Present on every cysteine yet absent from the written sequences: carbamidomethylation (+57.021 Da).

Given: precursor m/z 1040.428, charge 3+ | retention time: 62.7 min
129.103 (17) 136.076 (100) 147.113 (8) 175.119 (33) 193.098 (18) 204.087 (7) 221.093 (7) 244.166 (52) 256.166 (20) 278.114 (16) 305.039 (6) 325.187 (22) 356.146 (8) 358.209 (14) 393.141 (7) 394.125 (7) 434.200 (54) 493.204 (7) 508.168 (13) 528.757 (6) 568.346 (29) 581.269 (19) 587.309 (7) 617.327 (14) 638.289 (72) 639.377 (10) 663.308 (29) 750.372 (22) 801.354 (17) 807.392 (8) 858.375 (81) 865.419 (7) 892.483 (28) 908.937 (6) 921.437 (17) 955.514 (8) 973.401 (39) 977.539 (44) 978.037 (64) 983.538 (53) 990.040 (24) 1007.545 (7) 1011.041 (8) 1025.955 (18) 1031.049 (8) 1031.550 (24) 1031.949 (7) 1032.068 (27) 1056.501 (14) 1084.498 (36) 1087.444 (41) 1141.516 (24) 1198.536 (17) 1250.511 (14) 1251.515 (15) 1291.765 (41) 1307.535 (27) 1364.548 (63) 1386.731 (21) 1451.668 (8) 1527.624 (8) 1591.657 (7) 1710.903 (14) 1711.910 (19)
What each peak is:
m/z 136.076: Imm-Y
m/z 175.119: y(1)+
m/z 278.114: int(YGG)
m/z 393.141: int(YND)
m/z 394.125: int(YDD)
m/z 434.200: y(4)+
m/z 581.269: y(5)+
m/z 638.289: y(6)+
m/z 801.354: y(7)+
m/z 858.375: y(8)+
m/z 865.419: b(8)+
m/z 973.401: y(9)+
m/z 1087.444: y(10)+
m/z 1250.511: y(11)+
m/z 1251.515: y(11)+ isotope
m/z 1307.535: y(12)+
m/z 1364.548: y(13)+
m/z 1527.624: y(14)+
Leading candidate: M[Oxidation]RRGAYGGGYGGYDDYGGYNDGYGFGSDR (90%)
Modified residues: oxidation on M1; Theoretical neutral mass: 3118.2536 Da; Protein: Heterogeneous nuclear ribonucleoprotein H2 (HNRNPH2, P55795); Protein's organism: Homo sapiens; Stretches of unproven order: M1-G8, G9-D15, G26-D28

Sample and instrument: Sample: Homo sapiens. Proteolysis: trypsin. For these spectra the fragmentation method was HCD.